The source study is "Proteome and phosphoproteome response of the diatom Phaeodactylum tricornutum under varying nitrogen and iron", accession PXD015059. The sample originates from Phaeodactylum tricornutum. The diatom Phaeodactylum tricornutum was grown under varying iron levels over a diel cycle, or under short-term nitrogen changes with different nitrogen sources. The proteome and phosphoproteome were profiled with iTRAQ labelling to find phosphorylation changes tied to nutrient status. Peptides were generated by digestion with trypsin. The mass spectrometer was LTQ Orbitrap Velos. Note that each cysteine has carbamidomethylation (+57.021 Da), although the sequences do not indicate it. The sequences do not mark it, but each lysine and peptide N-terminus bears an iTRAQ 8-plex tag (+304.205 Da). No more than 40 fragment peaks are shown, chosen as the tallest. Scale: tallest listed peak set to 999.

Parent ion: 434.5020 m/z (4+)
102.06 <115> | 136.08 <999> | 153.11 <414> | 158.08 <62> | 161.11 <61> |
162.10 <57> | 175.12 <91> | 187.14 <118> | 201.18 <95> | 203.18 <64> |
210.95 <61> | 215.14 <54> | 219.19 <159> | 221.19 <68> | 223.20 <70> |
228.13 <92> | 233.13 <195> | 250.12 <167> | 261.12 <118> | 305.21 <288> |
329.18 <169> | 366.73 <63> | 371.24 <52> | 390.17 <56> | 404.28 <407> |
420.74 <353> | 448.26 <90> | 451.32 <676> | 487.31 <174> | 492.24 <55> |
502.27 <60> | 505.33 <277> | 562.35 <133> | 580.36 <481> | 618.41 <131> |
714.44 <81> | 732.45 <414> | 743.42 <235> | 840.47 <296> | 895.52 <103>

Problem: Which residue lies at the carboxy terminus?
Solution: Lysine (K)

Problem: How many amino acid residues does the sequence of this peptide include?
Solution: Residues: 9.

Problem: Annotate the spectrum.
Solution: 451.32 [y1] | 580.36 [y2] | 743.42 [y3] | 840.47 [y4] | 420.74 [y4++] | 502.27 [y5++] | 404.28 [b1] | 505.33 [b2] | 618.41 [b3] | 732.45 [b4] | 895.52 [b5] | 562.35 [y2-H2O] | 487.31 [b2-H2O] | 714.44 [b4-H2O] | 187.14 [int. TI-CO] | 215.14 [int. TI] | 228.13 [int. IN] | 233.13 [int. YP-CO] | 261.12 [int. YP] | 329.18 [int. TIN] | 390.17 [int. PYE] | 492.24 [int. TINY] | 102.06 [imm. E] | 136.08 [imm. Y] | 305.21 [tag ion]

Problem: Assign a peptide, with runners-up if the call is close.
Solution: VTINYPYEK (99%)

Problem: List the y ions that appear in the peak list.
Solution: y1, y2, y3, y4 and y5.